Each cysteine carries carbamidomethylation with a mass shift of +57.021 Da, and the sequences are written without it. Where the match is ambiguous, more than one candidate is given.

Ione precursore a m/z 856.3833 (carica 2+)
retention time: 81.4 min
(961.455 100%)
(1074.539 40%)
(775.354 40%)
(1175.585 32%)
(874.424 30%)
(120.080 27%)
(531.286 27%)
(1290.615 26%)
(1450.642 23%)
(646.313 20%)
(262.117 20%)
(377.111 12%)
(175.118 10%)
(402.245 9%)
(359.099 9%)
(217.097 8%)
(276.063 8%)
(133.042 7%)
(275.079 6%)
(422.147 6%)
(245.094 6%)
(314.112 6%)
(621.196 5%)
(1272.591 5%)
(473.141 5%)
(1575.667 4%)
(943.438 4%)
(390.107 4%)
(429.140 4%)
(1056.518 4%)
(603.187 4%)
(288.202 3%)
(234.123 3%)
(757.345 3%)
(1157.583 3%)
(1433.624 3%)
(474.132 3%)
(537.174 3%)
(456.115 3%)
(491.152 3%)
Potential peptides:
  FNCDTLSVEDENLR - very high
Theoretical neutral mass: 1710.7519 Da
Explained intensity: 93%
Cleavages seen: 12 of 13
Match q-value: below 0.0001
Observed mass: 1710.752 Da
Residues whose order the peaks leave open: F1-N2
Explained peaks: 175.118 y1 +R, 288.202 y2 +L, 402.245 y3 +N, 531.286 y4 +E, 646.313 y5 +D, 775.354 y6 +E, 874.424 y7 +V, 961.455 y8 +S, 1074.539 y9 +L, 1175.585 y10 +T, 1290.615 y11 +D, 1450.642 y12 +C, 262.117 b2 +FN, 422.147 b3 +C, 537.174 b4 +D, 757.345 y6-H2O, 943.438 y8-H2O, 1056.518 y9-H2O, 1157.583 y10-H2O, 1272.591 y11-H2O, 1433.624 y12-NH3, 245.094 b2-NH3, 621.196 b5-NH3, 234.123 a2, 275.079 internal NC, 276.063 internal CD, 359.099 internal CDT-H2O, 377.111 internal CDT, 390.107 internal NCD, 491.152 internal NCDT, 120.080 immonium F, 133.042 immonium C(cam)

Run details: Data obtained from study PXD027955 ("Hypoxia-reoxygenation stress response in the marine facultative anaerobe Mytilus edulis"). In terms of species, the sample is from Mytilus edulis. Recorded for this sample: material: digestive gland mitochondria; extract: phosphoprotein enrichment; treatment: normoxic control. Digest: trypsin. The instrument was Q Exactive.